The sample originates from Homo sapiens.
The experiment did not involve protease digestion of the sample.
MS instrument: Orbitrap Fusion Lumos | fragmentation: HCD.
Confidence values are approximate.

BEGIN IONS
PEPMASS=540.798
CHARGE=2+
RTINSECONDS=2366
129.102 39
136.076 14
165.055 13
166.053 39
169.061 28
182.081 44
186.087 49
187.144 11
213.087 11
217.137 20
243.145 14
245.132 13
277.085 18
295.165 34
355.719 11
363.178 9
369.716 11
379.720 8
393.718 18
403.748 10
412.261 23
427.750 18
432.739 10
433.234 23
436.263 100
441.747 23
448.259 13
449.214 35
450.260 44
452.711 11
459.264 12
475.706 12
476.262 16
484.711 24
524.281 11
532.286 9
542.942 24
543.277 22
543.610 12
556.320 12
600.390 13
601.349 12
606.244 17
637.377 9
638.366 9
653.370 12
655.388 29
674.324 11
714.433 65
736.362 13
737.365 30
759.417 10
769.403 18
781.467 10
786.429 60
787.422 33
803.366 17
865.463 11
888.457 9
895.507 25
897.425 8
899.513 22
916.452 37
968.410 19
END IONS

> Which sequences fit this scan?
GQNKKVMIY, probability 0.99

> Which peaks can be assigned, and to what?
136.076  imm Y
169.061  b2-NH3
182.081  y1
186.087  b2
295.165  y2
393.718  b7^2
441.747  b8-NH3^2
448.259  y7^2
450.260  b8^2
532.286  parent-NH3^2
556.320  b5
637.377  b6-H2O
638.366  b6-NH3
653.370  y5
655.388  b6
769.403  b7-NH3
781.467  y6
786.429  b7
895.507  y7
899.513  b8
Probably mixed in: LPQHPDVEM[+15.9949] (2+, m/z 541.25): y1 166.053, b4 476.262, y5 606.244, b8 916.452, y8 968.410